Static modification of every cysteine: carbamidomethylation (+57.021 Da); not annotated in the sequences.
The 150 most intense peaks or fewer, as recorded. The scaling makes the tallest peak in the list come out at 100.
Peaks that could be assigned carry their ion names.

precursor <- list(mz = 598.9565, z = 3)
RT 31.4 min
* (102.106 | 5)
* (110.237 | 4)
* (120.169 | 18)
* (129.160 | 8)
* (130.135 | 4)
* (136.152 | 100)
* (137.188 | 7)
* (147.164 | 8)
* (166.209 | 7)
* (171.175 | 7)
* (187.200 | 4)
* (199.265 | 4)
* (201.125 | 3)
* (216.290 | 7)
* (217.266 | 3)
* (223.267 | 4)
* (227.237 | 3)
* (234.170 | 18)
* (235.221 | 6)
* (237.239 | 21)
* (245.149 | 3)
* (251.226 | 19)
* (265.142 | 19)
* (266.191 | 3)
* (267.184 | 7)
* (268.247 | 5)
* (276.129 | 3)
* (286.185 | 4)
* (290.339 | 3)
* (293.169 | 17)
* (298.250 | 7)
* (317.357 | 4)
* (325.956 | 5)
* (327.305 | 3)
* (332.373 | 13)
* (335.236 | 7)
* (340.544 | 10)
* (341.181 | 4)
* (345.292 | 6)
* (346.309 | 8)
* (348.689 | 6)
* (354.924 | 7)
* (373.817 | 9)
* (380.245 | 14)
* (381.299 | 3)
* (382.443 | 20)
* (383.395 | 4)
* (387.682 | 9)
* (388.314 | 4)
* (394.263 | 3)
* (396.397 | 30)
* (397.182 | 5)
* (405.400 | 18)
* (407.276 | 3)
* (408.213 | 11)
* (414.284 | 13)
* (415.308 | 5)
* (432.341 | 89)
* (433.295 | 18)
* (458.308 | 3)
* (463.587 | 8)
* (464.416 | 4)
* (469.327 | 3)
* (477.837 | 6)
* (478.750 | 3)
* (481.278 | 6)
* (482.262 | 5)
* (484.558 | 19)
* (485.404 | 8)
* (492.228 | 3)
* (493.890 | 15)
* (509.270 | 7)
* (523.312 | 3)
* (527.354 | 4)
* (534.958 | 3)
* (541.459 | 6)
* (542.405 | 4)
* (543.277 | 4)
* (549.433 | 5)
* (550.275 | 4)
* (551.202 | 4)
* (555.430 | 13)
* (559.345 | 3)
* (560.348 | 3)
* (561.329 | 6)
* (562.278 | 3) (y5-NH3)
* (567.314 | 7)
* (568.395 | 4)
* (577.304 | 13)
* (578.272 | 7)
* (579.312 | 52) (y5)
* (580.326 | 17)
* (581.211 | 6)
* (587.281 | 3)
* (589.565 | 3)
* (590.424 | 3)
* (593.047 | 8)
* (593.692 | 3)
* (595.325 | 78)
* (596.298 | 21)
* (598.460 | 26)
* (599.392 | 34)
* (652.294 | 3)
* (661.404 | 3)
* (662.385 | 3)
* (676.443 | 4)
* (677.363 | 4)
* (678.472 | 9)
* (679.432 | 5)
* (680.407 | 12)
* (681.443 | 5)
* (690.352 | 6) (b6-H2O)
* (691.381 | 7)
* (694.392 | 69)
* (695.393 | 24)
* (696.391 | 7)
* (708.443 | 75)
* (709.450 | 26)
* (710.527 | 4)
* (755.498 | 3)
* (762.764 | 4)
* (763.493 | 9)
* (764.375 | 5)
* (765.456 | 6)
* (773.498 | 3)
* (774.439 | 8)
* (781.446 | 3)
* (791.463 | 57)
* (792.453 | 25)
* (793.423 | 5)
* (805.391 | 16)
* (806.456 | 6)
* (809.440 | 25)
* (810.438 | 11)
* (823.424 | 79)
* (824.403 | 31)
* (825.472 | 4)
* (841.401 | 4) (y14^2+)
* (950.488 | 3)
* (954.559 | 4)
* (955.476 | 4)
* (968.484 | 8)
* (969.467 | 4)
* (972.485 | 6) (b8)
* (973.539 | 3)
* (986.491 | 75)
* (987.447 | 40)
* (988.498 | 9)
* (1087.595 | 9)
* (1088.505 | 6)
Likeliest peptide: IHETNLTYEDFPTSK
Probability correct: 60%
Measured neutral mass: 1793.848 Da

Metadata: Conditions of this sample: run type: standard. Which fragmentation method? HCD. The sample consists of synthetic peptides.